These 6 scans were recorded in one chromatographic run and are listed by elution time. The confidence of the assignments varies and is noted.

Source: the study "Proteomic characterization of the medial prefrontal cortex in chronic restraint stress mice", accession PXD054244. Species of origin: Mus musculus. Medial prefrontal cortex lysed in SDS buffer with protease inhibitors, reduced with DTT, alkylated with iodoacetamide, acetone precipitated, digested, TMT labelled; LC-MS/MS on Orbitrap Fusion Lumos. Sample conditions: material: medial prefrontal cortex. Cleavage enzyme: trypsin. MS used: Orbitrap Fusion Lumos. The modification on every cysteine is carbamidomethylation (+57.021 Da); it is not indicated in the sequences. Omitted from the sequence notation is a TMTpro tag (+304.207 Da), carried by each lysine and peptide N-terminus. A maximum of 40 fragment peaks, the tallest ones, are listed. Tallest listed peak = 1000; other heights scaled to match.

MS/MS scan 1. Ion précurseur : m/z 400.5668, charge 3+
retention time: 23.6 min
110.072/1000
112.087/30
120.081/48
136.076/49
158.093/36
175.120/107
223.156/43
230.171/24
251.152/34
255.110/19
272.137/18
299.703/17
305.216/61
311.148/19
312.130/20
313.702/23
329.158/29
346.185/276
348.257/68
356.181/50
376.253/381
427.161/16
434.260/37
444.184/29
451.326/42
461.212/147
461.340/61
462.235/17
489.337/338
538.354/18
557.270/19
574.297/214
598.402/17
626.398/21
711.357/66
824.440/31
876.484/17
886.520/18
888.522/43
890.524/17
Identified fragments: 175.120 [y(1)] | 346.185 [y(3)] | 461.212 [y(4)] | 574.297 [y(5)] | 711.357 [y(6)] | 356.181 [y(6)²⁺] | 824.440 [y(7)] | 376.253 [b(1)] | 489.337 [b(2)] | 626.398 [b(3)] | 313.702 [b(3)²⁺] | 158.093 [y(1)-NH3] | 272.137 [y(2)-NH3] | 329.158 [y(3)-NH3] | 444.184 [y(4)-NH3] | 557.270 [y(5)-NH3] | 348.257 [a(1)] | 461.340 [a(2)] | 598.402 [a(3)] | 223.156 [internal-LH-CO] | 251.152 [internal-LH] | 110.072 [immonium H] | 112.087 [immonium R-NH3] | 305.216 [intact tag]
Best candidate: ALHLDGNR
Confidence: 99%

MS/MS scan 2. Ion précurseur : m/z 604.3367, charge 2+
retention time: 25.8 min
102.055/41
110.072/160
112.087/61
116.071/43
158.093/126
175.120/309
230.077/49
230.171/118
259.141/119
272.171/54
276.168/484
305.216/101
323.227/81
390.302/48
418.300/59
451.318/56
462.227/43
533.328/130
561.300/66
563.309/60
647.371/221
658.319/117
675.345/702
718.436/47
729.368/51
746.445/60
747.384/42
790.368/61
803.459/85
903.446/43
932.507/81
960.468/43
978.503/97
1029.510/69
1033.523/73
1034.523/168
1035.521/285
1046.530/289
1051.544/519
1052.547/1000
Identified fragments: 175.120 [y(1)] | 276.168 [y(2)] | 462.227 [y(4)] | 561.300 [y(5)] | 675.345 [y(6)] | 790.368 [y(7)] | 418.300 [b(1)] | 533.328 [b(2)] | 647.371 [b(3)] | 746.445 [b(4)] | 803.459 [b(5)] | 932.507 [b(6)] | 158.093 [y(1)-NH3] | 259.141 [y(2)-NH3] | 658.319 [y(6)-NH3] | 390.302 [a(1)] | 230.077 [internal-DN] | 102.055 [immonium E] | 112.087 [immonium R-NH3] | 305.216 [intact tag]
Best candidate: LDNVGETR
Confidence: 99%

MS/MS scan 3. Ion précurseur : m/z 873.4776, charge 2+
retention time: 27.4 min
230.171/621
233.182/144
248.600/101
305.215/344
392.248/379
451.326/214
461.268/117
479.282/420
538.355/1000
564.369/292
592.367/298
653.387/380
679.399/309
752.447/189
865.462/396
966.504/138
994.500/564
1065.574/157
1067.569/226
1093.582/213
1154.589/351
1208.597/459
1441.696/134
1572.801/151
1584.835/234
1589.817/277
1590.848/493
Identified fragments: 451.326 [y(1)] | 538.355 [y(2)] | 653.387 [y(3)] | 752.447 [y(4)] | 1067.569 [y(7)] | 1154.589 [y(8)] | 392.248 [b(1)] | 479.282 [b(2)] | 592.367 [b(3)] | 679.399 [b(4)] | 865.462 [b(6)] | 994.500 [b(7)] | 1093.582 [b(8)] | 1208.597 [b(9)] | 461.268 [b(2)-H2O] | 564.369 [a(3)] | 305.215 [intact tag]
Best candidate: SSLSGEEVDSK
Confidence: 99%

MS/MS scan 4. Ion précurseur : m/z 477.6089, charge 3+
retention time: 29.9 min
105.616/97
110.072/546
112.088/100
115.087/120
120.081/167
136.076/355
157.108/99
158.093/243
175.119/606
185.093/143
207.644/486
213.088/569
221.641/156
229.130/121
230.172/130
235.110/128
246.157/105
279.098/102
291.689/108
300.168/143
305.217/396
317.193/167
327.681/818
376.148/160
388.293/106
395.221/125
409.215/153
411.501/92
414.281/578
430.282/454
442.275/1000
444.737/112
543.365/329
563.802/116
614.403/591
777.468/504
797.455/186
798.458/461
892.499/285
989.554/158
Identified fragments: 175.119 [y(1)] | 246.157 [y(2)] | 317.193 [y(3)] | 430.282 [y(4)] | 543.365 [y(5)] | 614.403 [y(6)] | 777.468 [y(7)] | 892.499 [y(8)] | 989.554 [y(9)] | 442.275 [b(1)] | 221.641 [b(1)²⁺] | 327.681 [b(3)²⁺] | 409.215 [b(4)²⁺] | 444.737 [b(5)²⁺] | 157.108 [y(1)-H2O] | 158.093 [y(1)-NH3] | 229.130 [y(2)-NH3] | 300.168 [y(3)-NH3] | 414.281 [a(1)] | 185.093 [internal-PD-CO] | 213.088 [internal-PD] | 235.110 [internal-YA] | 279.098 [internal-DY] | 110.072 [immonium H] | 112.088 [immonium R-NH3] | 136.076 [immonium Y] | 305.217 [intact tag]
Best candidate: HPDYAILAAR
Confidence: 99%

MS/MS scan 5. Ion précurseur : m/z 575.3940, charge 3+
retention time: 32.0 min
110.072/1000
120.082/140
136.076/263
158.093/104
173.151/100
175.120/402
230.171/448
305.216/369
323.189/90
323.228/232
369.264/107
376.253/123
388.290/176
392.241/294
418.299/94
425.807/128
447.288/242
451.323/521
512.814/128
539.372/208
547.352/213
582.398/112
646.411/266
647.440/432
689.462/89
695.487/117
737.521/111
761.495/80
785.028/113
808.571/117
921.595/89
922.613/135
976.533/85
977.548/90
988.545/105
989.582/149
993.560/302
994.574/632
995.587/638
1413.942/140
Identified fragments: 451.323 [y(1)] | 647.440 [y(3)] | 761.495 [y(4)] | 737.521 [b(1)] | 369.264 [b(1)²⁺] | 425.807 [b(2)²⁺] | 539.372 [b(4)²⁺] | 305.216 [intact tag]
Best candidate: KLLNPVK
Confidence: 70%
Competing matches: KLINPVK - 25%
The sequence fits with Ile and with Leu.

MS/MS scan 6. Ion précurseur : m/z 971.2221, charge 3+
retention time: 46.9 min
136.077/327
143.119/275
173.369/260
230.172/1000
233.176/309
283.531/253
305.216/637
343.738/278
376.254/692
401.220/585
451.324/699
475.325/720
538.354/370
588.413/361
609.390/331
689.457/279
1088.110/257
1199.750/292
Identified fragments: 451.324 [y(1)] | 538.354 [y(2)] | 609.390 [y(3)] | 376.254 [b(1)] | 475.325 [b(2)] | 588.413 [b(3)] | 689.457 [b(4)] | 1088.110 [b(14)²⁺] | 136.077 [immonium Y] | 305.216 [intact tag]
Best candidate: AVLTAMDTTKLEYEQASK
Confidence: 90%